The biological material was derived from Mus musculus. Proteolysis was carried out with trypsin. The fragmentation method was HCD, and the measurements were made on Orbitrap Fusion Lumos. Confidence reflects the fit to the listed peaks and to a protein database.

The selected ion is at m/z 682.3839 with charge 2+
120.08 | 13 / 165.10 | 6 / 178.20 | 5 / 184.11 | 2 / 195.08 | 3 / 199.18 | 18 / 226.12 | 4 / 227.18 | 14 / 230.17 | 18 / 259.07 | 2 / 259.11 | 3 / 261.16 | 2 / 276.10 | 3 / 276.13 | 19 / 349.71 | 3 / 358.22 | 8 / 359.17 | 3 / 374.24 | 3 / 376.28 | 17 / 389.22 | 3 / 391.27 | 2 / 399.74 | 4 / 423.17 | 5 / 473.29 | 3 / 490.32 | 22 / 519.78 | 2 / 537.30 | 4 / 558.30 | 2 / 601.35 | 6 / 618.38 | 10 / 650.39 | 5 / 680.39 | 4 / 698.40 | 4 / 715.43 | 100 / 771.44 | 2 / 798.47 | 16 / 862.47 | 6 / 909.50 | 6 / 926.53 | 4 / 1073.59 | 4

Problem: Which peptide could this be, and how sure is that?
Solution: {"LIFQM[Oxidation]PQNK[TMT6plex]": "99%"}

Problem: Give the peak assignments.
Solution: y1+ 376.28; y2+ 490.32; y3+ 618.38; y4+ 715.43; y4++ 358.22; y5+ 862.47; b2+ 227.18; b3+ 374.24; y2-NH3+ 473.29; y3-NH3+ 601.35; y4-NH3+ 698.40; y4-NH3++ 349.71; y5-CH4SO+ 798.47; y6-CH4SO+ 926.53; y7-CH4SO+ 1073.59; a2+ 199.18; prec-CH4SO++ 650.39; int PQ 226.12; int IF 261.16; int QM[Oxidation] 276.10; int FQ 276.13; int IFQ 389.22; int FQM[Oxidation] 423.17; imm F 120.08; intact tag 230.17

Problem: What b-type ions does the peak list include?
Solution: b2 and b3.

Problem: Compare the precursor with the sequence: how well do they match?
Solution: From the calculated m/z, 682.3839, an error of 0.0 ppm follows.

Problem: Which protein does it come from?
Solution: Ras GTPase-activating-like protein IQGAP1 (Iqgap1, Q9JKF1), residues 989 to 997 (other genes whose proteins hold it: 2).